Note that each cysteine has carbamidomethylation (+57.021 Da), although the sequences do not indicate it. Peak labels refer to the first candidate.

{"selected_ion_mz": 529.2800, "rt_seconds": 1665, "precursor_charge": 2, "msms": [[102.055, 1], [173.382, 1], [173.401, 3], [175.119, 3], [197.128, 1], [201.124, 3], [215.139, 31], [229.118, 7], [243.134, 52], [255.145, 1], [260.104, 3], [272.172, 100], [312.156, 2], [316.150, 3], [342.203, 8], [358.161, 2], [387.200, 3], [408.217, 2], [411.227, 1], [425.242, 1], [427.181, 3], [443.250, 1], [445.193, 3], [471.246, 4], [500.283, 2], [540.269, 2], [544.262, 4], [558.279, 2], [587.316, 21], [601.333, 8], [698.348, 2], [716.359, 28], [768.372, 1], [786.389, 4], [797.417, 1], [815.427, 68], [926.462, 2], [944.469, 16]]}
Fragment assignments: 175.119 y1 +R; 272.172 y2 +P; 387.200 y3 +D; 500.283 y4 +L; 587.316 y5 +S; 716.359 y6 +E; 815.427 y7 +V; 408.217 y7(2+); 944.469 y8 +E; 243.134 b2 +IE; 342.203 b3 +V; 471.246 b4 +E; 558.279 b5 +S; 786.389 b7 +LD; 255.145 y2-NH3; 698.348 y6-H2O; 797.417 y7-H2O; 926.462 y8-H2O; 540.269 b5-H2O; 768.372 b7-H2O; 215.139 a2; 443.250 a4; 201.124 internal SL; 229.118 internal EV; 316.150 internal VES; 358.161 internal EVE; 445.193 internal EVES; 102.055 imm. E
Best candidate: IEVESLDPR
Probability: 99%
Molecular formula: C45H76N12O17
Error: +0.3 ppm
Intensity explained: 93%
From protein: Magnesium-chelatase 38 kDa subunit (bchI1, A0A0D8FSZ9)
Residues: 347-355
Observed mass: 1056.545 Da
Residues whose order the peaks leave open: none

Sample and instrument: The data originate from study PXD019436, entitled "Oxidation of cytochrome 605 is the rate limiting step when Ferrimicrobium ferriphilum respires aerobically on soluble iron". Organism(s): Ferrimicrobium acidiphilum DSM 19497. Sample conditions: run type: fraction series; strain: DSM 19497; material: cells; fraction: basic reverse phase fraction 05. Proteins were cut into peptides with trypsin. Acquisition: HCD on Orbitrap Fusion.